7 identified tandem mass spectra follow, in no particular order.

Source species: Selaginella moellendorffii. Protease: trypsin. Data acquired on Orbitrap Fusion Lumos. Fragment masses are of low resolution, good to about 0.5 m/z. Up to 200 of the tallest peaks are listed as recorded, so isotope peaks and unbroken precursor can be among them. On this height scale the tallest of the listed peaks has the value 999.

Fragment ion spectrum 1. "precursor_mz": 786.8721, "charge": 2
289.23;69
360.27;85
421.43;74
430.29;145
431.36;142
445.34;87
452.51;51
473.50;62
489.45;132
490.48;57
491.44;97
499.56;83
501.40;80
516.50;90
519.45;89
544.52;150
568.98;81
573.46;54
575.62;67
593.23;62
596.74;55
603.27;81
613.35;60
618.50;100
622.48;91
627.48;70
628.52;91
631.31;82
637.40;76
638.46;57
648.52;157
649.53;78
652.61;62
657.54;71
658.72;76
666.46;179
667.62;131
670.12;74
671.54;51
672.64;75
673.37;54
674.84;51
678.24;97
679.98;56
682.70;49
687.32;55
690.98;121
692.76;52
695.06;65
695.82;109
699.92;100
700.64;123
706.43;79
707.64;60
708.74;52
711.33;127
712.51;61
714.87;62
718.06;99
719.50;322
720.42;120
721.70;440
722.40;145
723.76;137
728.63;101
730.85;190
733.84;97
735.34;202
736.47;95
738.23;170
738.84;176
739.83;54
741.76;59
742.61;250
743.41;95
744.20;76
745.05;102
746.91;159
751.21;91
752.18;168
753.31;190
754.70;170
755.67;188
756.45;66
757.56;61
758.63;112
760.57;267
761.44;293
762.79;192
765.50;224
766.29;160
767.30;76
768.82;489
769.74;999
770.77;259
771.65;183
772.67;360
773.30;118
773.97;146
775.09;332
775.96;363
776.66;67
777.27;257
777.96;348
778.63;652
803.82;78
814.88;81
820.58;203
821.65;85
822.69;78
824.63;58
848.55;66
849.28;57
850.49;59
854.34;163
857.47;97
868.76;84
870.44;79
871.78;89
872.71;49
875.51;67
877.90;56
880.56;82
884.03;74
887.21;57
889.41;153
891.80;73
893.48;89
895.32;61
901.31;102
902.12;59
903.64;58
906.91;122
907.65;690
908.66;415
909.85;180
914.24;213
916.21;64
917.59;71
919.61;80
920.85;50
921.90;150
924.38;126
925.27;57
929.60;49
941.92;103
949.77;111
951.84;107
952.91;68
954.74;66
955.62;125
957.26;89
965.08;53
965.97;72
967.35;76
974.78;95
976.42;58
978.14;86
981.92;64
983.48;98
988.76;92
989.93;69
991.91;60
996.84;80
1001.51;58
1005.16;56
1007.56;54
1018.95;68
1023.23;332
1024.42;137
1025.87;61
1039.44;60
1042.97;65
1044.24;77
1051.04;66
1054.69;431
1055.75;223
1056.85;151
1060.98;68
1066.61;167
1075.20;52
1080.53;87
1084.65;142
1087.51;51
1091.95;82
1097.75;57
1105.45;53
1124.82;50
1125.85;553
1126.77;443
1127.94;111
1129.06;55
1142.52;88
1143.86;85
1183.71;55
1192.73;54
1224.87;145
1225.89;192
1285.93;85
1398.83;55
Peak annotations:
y3 +ANR 360.27
y4 +E 489.45
y5 +E 618.50
y6 +T 719.50
y7 +T 820.58
y8 +S 907.65
y9 +F 1054.69
y10 +A 1125.85
y11 +V 1224.87
y14(2+) +SGF 758.63
b6 519.45
b7 +F 666.46
b10 +STT 955.62
b11 +E 1084.65
b14 +EAN 1398.83
b5-H2O 430.29
b6-H2O 501.40
b7-H2O 648.52
b11-H2O 1066.61
a6 491.44
p-H2O(2+) 777.96
y4 iso1 490.48
b7-H2O iso1 649.53
y6 iso1 720.42
y7 iso1 821.65
y8 iso1 908.66
y9 iso1 1055.75
y10 iso1 1126.77
Top hit: GSGFVAFSTTEEANR
Confidence: very strong, 99%

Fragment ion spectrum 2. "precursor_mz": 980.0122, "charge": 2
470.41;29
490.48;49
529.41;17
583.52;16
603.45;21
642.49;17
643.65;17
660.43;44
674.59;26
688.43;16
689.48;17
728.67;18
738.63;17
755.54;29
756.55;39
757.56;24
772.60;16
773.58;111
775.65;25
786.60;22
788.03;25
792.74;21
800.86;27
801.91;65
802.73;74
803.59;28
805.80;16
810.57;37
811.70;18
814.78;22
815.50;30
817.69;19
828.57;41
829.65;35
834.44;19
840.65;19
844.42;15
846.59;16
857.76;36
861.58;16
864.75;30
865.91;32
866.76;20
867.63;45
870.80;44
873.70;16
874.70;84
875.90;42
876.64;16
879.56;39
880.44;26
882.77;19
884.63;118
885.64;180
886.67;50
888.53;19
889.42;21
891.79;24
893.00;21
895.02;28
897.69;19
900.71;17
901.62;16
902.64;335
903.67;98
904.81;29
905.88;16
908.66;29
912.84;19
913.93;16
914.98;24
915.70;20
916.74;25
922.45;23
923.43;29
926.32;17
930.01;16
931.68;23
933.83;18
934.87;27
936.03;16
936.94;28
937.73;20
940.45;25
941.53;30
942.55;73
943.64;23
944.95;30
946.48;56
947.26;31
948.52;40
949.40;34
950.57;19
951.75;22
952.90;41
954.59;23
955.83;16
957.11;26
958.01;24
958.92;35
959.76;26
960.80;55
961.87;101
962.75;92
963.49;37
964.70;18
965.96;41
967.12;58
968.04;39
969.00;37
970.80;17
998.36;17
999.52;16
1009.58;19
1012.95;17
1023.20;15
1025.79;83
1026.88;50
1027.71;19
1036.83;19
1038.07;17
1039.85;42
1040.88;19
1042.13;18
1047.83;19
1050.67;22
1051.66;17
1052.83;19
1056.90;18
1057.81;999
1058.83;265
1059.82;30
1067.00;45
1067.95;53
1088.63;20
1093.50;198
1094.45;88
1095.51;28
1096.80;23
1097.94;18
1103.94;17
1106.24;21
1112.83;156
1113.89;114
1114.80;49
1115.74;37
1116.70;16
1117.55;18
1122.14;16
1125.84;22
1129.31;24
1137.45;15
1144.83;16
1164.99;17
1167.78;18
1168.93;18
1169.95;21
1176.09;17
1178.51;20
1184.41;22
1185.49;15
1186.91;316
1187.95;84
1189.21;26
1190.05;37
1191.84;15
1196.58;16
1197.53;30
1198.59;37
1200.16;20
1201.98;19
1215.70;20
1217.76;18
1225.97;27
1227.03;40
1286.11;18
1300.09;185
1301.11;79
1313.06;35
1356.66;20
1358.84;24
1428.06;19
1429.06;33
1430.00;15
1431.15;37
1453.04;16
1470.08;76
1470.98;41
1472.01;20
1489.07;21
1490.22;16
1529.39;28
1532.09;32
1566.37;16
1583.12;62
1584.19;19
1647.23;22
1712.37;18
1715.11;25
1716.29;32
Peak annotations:
y4 490.48
y5 +I 603.45
y6 +A 674.59
y7 +T 775.65
y9 +GQ 960.80
y10 +P 1057.81
y11 +E 1186.91
y12 +L 1300.09
y14 +TM 1532.09
b6 660.43
b7 +L 773.58
b8 +E 902.64
b14 1470.08
b15 +I 1583.12
b7-H2O 755.54
b7-NH3 756.55
b8-H2O 884.63
b8-NH3 885.64
a8 874.70
b7-NH3 iso1 757.56
y10 iso1 1058.83
y11 iso1 1187.95
y12 iso1 1301.11
b14 iso1 1470.98
b15 iso1 1584.19
Top hit: NVVDTMLEPGQTAIIETK
Confidence: very strong, 99%

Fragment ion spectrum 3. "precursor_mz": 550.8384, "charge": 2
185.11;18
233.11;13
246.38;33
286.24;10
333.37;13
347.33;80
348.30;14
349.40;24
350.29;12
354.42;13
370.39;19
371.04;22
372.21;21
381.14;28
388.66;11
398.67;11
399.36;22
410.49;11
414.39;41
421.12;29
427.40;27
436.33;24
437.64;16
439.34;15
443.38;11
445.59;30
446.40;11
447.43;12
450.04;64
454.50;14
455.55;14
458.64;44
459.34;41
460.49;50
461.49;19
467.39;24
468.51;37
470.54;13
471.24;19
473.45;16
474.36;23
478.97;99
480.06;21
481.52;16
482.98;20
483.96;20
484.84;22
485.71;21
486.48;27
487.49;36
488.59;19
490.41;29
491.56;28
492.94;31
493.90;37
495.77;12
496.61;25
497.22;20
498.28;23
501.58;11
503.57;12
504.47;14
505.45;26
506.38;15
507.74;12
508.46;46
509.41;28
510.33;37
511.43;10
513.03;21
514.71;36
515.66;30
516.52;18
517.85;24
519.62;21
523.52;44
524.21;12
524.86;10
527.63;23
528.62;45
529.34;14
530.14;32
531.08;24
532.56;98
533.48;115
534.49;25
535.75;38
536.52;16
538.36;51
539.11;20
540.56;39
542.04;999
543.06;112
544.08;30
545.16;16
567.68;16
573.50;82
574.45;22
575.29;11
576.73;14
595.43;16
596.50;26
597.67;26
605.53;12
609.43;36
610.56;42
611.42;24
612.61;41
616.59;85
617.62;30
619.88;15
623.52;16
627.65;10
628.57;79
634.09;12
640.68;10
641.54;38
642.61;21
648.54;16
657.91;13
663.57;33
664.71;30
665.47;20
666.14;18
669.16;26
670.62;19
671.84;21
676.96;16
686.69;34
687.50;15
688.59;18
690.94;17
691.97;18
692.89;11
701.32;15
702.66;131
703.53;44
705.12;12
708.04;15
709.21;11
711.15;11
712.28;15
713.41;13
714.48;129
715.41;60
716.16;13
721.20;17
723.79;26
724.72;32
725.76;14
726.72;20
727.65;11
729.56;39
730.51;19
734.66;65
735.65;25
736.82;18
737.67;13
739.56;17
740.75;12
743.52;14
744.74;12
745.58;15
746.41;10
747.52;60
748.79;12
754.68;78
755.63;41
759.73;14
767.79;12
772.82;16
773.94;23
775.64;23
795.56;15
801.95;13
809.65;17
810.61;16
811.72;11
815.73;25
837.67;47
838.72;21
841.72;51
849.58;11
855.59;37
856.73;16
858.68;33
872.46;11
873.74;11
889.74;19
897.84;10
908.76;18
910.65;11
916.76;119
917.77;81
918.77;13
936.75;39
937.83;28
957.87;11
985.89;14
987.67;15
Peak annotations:
y2 +AR 246.38
y3 +T 347.33
y4 +L 460.49
y5 +L 573.50
y6 +E 702.66
y7 +L 815.73
y8 +T 916.76
b5 528.62
b6 +L 641.54
b7 +L 754.68
b8-H2O 837.67
p-H2O(2+) 542.04
y4 iso1 461.49
y5 iso1 574.45
b6 iso1 642.61
y6 iso1 703.53
b7 iso1 755.63
b8-H2O iso1 838.72
y8 iso1 917.77
Top hit: IATLELLTAR
Confidence: very strong, 99%

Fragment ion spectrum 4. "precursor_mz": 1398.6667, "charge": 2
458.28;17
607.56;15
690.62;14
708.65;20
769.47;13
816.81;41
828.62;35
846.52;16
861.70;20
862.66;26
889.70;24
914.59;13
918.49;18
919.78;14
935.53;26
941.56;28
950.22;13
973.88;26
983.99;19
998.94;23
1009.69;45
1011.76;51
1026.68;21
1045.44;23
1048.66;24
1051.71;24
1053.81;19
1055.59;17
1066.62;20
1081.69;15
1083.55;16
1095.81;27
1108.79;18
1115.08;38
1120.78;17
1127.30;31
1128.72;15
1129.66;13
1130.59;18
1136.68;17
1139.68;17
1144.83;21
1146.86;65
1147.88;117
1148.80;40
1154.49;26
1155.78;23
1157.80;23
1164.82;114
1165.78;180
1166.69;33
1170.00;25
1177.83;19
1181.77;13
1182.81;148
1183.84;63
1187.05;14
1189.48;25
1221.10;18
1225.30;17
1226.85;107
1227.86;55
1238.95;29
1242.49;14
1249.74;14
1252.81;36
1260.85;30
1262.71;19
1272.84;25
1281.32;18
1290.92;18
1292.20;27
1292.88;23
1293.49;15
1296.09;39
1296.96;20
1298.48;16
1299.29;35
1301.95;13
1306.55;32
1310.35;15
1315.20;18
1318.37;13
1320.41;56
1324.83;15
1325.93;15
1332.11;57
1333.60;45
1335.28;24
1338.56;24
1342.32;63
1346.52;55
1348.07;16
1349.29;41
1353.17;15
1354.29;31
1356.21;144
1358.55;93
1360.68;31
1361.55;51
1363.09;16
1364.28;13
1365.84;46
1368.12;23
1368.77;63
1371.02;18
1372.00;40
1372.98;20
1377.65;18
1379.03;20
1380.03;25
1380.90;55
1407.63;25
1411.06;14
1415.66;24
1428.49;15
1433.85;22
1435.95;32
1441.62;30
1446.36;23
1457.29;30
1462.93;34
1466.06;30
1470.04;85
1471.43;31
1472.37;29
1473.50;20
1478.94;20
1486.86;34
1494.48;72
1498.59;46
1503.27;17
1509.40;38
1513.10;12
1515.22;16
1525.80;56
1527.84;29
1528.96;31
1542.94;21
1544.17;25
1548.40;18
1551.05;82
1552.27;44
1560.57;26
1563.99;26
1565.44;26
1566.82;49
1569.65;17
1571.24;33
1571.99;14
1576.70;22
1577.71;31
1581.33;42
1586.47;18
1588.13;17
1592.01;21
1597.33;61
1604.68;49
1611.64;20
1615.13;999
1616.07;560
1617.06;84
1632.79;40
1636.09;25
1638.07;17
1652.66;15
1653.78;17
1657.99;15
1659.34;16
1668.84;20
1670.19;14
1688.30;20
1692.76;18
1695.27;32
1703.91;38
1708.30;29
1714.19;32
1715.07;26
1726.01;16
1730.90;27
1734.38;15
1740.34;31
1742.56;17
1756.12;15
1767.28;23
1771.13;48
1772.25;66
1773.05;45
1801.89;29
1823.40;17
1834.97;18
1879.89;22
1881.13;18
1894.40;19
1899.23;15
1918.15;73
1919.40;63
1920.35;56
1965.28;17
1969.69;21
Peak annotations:
y9 1011.76
y12 +GGT 1226.85
y15 +PQY 1615.13
y16 +V 1714.19
y17 +G 1771.13
y18 +F 1918.15
b10 1026.68
b12 +GV 1182.81
b9-H2O 861.70
b9-NH3 862.66
b10-NH3 1009.69
b11-NH3 1066.62
b12-H2O 1164.82
b12-NH3 1165.78
b12-NH3 iso1 1166.69
b12 iso1 1183.84
y12 iso1 1227.86
y15 iso1 1616.07
y16 iso1 1715.07
Top hit: GTYDSAIGNFGVPQYGGTM(ox)VGTVTYPK
Confidence: strong, 90%

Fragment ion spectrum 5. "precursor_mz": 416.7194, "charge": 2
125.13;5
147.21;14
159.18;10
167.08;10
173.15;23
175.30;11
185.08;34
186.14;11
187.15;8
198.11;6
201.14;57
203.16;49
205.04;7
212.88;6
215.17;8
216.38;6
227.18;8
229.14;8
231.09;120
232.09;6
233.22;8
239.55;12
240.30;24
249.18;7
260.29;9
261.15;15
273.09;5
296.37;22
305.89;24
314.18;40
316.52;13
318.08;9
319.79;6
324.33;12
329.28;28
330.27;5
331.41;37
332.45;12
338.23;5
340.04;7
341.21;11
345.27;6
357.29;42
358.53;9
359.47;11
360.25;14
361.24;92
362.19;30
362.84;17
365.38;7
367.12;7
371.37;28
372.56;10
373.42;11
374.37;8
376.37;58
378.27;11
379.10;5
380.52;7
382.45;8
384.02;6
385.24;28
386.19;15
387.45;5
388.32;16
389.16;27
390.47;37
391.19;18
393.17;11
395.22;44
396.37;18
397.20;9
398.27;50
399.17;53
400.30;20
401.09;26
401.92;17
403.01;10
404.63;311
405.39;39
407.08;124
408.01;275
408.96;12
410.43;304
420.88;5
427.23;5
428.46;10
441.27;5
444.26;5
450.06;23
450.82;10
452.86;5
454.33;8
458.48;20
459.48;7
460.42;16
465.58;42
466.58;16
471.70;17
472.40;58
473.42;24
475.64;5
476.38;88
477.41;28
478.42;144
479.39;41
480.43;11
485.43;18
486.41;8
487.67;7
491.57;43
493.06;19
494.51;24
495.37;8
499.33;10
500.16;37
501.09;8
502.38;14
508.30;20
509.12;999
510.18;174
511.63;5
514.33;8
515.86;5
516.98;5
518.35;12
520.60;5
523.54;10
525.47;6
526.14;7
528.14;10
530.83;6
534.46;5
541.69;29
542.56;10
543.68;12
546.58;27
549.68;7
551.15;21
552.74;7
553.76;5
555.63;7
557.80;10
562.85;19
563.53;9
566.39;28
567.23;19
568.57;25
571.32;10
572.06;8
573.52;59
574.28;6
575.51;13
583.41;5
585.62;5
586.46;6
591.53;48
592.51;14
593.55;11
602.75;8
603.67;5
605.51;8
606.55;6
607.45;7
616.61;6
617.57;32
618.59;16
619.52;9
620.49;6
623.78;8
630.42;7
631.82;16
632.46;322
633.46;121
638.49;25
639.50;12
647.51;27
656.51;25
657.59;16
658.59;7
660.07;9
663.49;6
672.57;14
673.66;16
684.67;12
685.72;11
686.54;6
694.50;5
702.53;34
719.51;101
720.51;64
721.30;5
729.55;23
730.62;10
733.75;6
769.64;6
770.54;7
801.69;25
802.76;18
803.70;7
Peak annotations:
y2 +WR 361.24
y3 +D 476.38
y5 +GV 632.46
y6 +S 719.51
b4 357.29
b5 +D 472.40
b3-H2O 240.30
p-H2O(2+) 408.01
y2 iso1 362.19
b5 iso1 473.42
y3 iso1 477.41
y5 iso1 633.46
Top hit: LSGVDWR
Confidence: strong, 95%

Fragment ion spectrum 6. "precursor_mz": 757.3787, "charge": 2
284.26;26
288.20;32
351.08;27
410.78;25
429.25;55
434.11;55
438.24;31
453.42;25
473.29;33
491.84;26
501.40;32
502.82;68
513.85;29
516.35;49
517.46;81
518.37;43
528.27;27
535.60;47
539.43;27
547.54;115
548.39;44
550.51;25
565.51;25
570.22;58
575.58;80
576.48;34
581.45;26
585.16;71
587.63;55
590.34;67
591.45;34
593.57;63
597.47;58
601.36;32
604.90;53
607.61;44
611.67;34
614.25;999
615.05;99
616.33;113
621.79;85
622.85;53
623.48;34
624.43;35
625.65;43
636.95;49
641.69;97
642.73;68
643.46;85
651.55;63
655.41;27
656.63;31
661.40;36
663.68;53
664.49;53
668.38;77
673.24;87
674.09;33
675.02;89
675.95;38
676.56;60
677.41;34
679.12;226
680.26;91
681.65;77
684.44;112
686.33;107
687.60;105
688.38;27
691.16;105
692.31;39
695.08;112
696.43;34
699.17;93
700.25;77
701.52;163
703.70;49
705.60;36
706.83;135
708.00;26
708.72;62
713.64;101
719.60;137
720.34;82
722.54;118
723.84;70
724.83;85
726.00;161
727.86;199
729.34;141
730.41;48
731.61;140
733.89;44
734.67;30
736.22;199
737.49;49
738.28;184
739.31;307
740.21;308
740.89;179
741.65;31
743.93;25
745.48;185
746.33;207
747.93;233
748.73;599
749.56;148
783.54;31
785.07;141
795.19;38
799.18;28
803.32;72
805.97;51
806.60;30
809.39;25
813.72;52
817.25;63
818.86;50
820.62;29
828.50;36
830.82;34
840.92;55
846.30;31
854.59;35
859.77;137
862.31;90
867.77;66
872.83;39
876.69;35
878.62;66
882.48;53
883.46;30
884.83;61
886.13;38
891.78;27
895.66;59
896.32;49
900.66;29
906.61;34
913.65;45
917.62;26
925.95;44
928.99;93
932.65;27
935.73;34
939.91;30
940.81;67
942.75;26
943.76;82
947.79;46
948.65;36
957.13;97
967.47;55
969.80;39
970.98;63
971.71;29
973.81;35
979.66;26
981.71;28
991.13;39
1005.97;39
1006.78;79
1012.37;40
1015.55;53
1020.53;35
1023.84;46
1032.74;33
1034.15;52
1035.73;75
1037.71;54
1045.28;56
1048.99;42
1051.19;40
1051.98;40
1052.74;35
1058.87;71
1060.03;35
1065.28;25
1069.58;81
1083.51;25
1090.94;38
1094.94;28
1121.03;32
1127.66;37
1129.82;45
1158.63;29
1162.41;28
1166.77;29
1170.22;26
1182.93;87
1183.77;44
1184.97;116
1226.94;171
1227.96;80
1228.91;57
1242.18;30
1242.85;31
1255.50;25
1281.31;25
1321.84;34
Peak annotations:
y4 516.35
y7 +QLA 828.50
y8 +D 943.76
y11(2+) +PAD 614.25
b7 686.33
b5-H2O 438.24
p-H2O(2+) 748.73
Top hit: SAEPADDQLAEVLR
Confidence: very strong, 99%

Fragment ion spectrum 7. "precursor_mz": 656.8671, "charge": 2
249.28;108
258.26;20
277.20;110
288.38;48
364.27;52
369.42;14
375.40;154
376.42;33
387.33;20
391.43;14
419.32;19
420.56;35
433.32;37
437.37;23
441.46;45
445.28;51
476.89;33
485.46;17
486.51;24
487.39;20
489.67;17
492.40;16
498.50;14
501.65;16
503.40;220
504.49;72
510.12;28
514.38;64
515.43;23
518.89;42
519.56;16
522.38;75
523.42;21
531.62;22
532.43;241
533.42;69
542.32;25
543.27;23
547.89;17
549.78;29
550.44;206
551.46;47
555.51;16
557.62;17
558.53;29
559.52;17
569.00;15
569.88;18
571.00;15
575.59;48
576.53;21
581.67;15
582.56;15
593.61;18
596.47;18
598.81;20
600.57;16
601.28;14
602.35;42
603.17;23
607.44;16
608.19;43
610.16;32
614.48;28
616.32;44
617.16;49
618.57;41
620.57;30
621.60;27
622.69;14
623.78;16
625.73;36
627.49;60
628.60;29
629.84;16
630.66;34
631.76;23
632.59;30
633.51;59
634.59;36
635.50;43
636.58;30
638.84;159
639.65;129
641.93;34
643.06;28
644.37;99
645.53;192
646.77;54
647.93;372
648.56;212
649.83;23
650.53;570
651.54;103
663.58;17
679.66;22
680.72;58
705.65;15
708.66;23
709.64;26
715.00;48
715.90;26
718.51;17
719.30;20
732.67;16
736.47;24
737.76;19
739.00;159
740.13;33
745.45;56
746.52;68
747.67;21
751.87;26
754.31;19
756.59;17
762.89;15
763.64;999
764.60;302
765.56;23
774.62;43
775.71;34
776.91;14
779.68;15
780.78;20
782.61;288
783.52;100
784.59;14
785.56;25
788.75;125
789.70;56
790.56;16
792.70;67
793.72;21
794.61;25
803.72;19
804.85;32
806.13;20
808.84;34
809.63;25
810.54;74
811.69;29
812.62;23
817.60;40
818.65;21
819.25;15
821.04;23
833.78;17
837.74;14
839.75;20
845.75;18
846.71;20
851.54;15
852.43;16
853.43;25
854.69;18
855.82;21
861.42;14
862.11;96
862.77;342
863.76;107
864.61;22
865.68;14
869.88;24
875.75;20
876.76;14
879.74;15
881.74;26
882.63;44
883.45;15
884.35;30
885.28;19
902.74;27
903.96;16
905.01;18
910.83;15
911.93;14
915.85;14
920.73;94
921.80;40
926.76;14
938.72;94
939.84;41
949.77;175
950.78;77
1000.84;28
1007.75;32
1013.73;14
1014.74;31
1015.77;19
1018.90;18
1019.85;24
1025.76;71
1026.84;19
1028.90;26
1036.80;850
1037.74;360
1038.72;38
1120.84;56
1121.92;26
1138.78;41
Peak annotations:
y2 +IR 288.38
y3 +S 375.40
y4 +Q 503.40
y5 +F 650.53
y6 +L 763.64
y7 +V 862.77
y8 +S 949.77
y9 +S 1036.80
b2 +YL 277.20
b3 +S 364.27
b5 +SV 550.44
b7 +LF 810.54
b8 +Q 938.72
b9 +S 1025.76
b10 +I 1138.78
y5-NH3 633.51
b4-H2O 433.32
b5-H2O 532.43
b6-H2O 645.53
b8-H2O 920.73
a2 249.28
a7 782.61
p-H2O(2+) 647.93
y3 iso1 376.42
y4 iso1 504.49
b5-H2O iso1 533.42
b5 iso1 551.46
y5 iso1 651.54
y6 iso1 764.60
b7 iso1 811.69
y7 iso1 863.76
b8-H2O iso1 921.80
b8 iso1 939.84
y8 iso1 950.78
b9 iso1 1026.84
y9 iso1 1037.74
Top hit: YLSSVLFQSIR
Confidence: very strong, 99%